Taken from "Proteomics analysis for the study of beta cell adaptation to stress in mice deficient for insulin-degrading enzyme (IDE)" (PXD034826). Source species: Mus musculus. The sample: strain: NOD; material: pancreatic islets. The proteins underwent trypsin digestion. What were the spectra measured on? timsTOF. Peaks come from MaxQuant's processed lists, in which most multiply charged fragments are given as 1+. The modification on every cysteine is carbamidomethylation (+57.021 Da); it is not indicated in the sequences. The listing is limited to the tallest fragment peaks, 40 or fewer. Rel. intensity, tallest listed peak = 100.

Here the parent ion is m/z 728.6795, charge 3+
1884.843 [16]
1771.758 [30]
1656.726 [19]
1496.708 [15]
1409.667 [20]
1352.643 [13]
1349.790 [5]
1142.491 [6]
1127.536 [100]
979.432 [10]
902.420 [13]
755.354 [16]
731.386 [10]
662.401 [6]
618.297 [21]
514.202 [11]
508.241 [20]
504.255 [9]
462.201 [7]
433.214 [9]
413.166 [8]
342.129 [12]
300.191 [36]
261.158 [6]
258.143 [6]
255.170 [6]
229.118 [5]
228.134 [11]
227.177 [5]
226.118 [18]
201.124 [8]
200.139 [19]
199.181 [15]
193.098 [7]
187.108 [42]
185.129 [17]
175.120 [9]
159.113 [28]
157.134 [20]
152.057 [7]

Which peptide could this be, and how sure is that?
#1 SVIIDCSGPQPQFHNAGSNR (confidence 99%)

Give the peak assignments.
[(159.113, "a2"), (175.120, "y1"), (187.108, "b2"), (199.181, "int(II-CO)"), (201.124, "int(ID-CO)"), (226.118, "int(PQ)"), (227.177, "int(II)"), (229.118, "int(ID)"), (300.191, "b3"), (433.214, "y4"), (504.255, "y5"), (618.297, "y6"), (755.354, "y7"), (902.420, "y8"), (1127.536, "y10"), (1352.643, "y12"), (1409.667, "y13"), (1496.708, "y14"), (1656.726, "y15"), (1771.758, "y16"), (1884.843, "y17")]

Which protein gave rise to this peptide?
Protein Njmu-R1 (Q9CYI0), residues 275 to 294 (not unique: other genes encoding it, 1).

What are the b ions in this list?
b2 and b3.

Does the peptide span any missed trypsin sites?
Zero.